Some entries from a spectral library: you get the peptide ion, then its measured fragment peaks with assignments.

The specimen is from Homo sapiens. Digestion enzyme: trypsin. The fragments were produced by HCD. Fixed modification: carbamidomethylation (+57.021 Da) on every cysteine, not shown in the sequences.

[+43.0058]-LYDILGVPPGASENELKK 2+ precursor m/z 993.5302
{129.102, 11%} a1,
{136.076, 6%} imm(Y),
{147.113, 1%} y1,
{157.097, 15%} b1,
{175.119, 1%},
{201.124, 2%},
{226.119, 2%} internal PGA,
{227.176, 1%} internal IL,
{242.187, 1%} internal LK,
{275.208, 2%} y2,
{279.097, 4%} internal YD,
{284.197, 2%} internal ILG,
{320.160, 10%} b2,
{323.171, 2%} internal PPGA,
{342.202, 2%} internal DIL,
{364.187, 3%},
{392.181, 18%} internal YDI,
{399.223, 3%} internal DILG,
{407.192, 1%} a3,
{410.203, 2%} internal PPGAS,
{418.162, 1%},
{435.187, 72%} b3,
{459.259, 2%},
{505.263, 2%} internal YDIL,
{520.276, 12%} a4,
{531.242, 1%},
{534.292, 1%},
{536.784, 4%} y10^2,
{539.245, 2%} internal PPGASE,
{548.271, 45%} b4,
{562.289, 3%},
{585.310, 15%} y11^2,
{631.376, 3%} y5,
{653.285, 3%},
{661.355, 14%} b5,
{685.278, 2%},
{718.377, 10%} b6,
{754.335, 1%},
{760.419, 1%} y6,
{782.331, 9%},
{847.454, 2%} y7,
{867.420, 4%},
{877.403, 1%},
{880.468, 3%},
{895.415, 10%},
{918.489, 2%} y8,
{926.457, 2%},
{928.989, 1%},
{975.511, 10%} y9,
{1005.499, 2%},
{1023.509, 18%},
{1041.521, 5%},
{1072.563, 12%} y10,
{1082.546, 1%},
{1151.604, 11%} y11-H2O,
{1169.615, 100%} y11,
{1208.645, 1%},
{1209.650, 1%},
{1268.683, 3%} y12,
{1323.666, 2%},
{1325.703, 11%} y13,
{1438.788, 7%} y14,
{1662.874, 2%},
{1759.928, 2%}
Estimated probability: 99%

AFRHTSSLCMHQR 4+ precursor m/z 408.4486
{120.081, 30%} imm(F),
{122.082, 22%},
{129.103, 27%},
{130.087, 7%},
{133.044, 26%} imm(C(cam)),
{136.076, 21%},
{147.113, 11%},
{173.129, 8%},
{175.119, 36%} y1,
{185.165, 22%},
{187.109, 9%},
{220.622, 19%} y3^2,
{242.643, 46%},
{256.640, 8%} b4^2,
{271.151, 6%},
{272.172, 31%},
{285.169, 7%} y2-H2O,
{286.149, 8%} y2-NH3,
{298.159, 6%} b5-H2O^2,
{303.177, 49%} y2,
{325.188, 10%},
{341.676, 10%} b6-H2O^2,
{344.212, 11%},
{355.706, 10%},
{357.647, 6%} y5-NH3^2,
{366.157, 19%} y5^2,
{375.213, 32%} b3,
{385.693, 6%},
{386.187, 10%},
{394.194, 7%} b7^2,
{395.193, 7%},
{399.441, 18%},
{400.190, 10%},
{403.945, 100%} parent-H2O^4,
{404.196, 63%} parent-NH3^4,
{404.941, 6%},
{413.240, 8%},
{420.752, 6%},
{422.701, 11%} y6^2,
{423.207, 28%} y3-NH3,
{427.739, 21%},
{440.236, 81%} y3,
{442.232, 6%} b8-NH3^2,
{450.741, 6%} b8^2,
{466.215, 27%} y7^2,
{472.201, 11%},
{503.328, 8%},
{504.230, 9%},
{505.780, 67%},
{509.735, 7%} y8^2,
{512.275, 29%} b4,
{536.247, 40%},
{562.315, 11%},
{562.823, 12%},
{570.360, 33%},
{571.280, 63%} y4,
{704.839, 6%},
{714.288, 10%} y5-NH3,
{731.305, 64%} y5,
{787.388, 8%} b7,
{808.961, 6%},
{844.383, 7%} y6,
{1386.381, 7%},
{1608.372, 7%}
Estimated probability: 99%

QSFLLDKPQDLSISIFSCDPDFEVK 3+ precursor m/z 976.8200
{201.123, 32%},
{216.098, 15%} b2,
{219.149, 22%},
{243.136, 12%},
{246.181, 14%} y2,
{247.144, 27%},
{270.146, 17%},
{277.120, 22%},
{284.124, 21%},
{341.146, 18%} internal PQD,
{363.167, 14%} b3,
{369.215, 15%},
{376.188, 45%} internal FEV,
{393.224, 15%},
{397.207, 16%},
{459.223, 16%} b4-NH3,
{476.250, 14%} b4,
{489.195, 13%} internal PDFE,
{522.295, 18%} y4,
{538.298, 20%},
{558.292, 15%},
{572.312, 13%} b5-NH3,
{675.345, 15%},
{679.357, 14%},
{697.353, 15%},
{704.358, 14%} b6,
{734.372, 100%} y6,
{741.384, 13%},
{778.406, 13%} b14-NH3^2,
{790.425, 21%},
{849.409, 22%} y7,
{850.401, 23%},
{851.437, 15%},
{861.404, 50%},
{923.494, 16%},
{978.452, 28%},
{1009.424, 26%} y8,
{1024.471, 37%},
{1038.511, 15%},
{1039.529, 13%},
{1040.523, 15%} b18^2,
{1091.542, 38%},
{1096.461, 67%} y9,
{1156.543, 12%},
{1190.583, 14%},
{1195.587, 13%},
{1196.594, 20%},
{1206.573, 52%},
{1210.550, 47%},
{1243.529, 81%} y10,
{1277.615, 63%} b22^2,
{1337.646, 15%},
{1341.588, 27%},
{1355.673, 23%} b12-NH3,
{1356.627, 54%} y11,
{1390.684, 22%},
{1442.634, 44%},
{1443.642, 65%} y12,
{1455.665, 13%},
{1456.690, 17%},
{1477.729, 49%},
{1478.758, 41%},
{1479.827, 26%},
{1555.722, 22%}
Estimated probability: 99%

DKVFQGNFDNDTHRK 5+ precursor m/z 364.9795
{110.072, 6%} imm(H),
{120.081, 100%} imm(F),
{127.050, 6%},
{129.102, 14%} y1-H2O,
{169.061, 4%},
{172.072, 5%} internal GN,
{175.119, 4%},
{185.056, 3%},
{209.092, 5%},
{217.098, 5%},
{219.149, 4%} internal VF-CO,
{220.640, 6%} y3^2,
{226.119, 11%} b2-H2O,
{230.077, 4%} internal DN,
{231.639, 3%},
{238.155, 2%},
{244.129, 11%} b2,
{245.092, 4%},
{247.144, 3%} internal VF,
{256.165, 2%},
{266.150, 4%},
{271.164, 15%} y4^2,
{274.119, 5%},
{276.133, 3%} internal FQ,
{283.103, 3%},
{303.214, 8%} y2,
{312.179, 4%},
{319.672, 4%} y5-H2O^2,
{325.187, 9%} b3-H2O,
{328.678, 10%} y5^2,
{329.145, 3%},
{343.198, 15%} b3,
{346.176, 3%},
{368.180, 4%},
{368.675, 4%},
{376.693, 4%} y6-H2O^2,
{377.186, 12%} y6-NH3^2,
{385.149, 3%},
{385.699, 35%} y6^2,
{391.188, 3%},
{413.223, 6%},
{425.694, 9%},
{426.190, 3%},
{430.172, 4%},
{434.208, 6%} y7-H2O^2,
{434.701, 12%} y7-NH3^2,
{440.273, 13%} y3,
{443.212, 23%} y7^2,
{454.231, 4%},
{490.268, 7%} b4,
{504.279, 4%},
{507.294, 4%},
{516.746, 5%} y8^2,
{541.321, 14%} y4,
{547.738, 5%},
{556.249, 4%},
{556.745, 5%},
{565.255, 5%} y9-NH3^2,
{618.321, 2%} b5,
{642.295, 3%},
{656.349, 7%} y5,
{675.349, 4%} b6,
{772.364, 2%} b7-NH3,
{789.389, 4%} b7
Estimated probability: 99%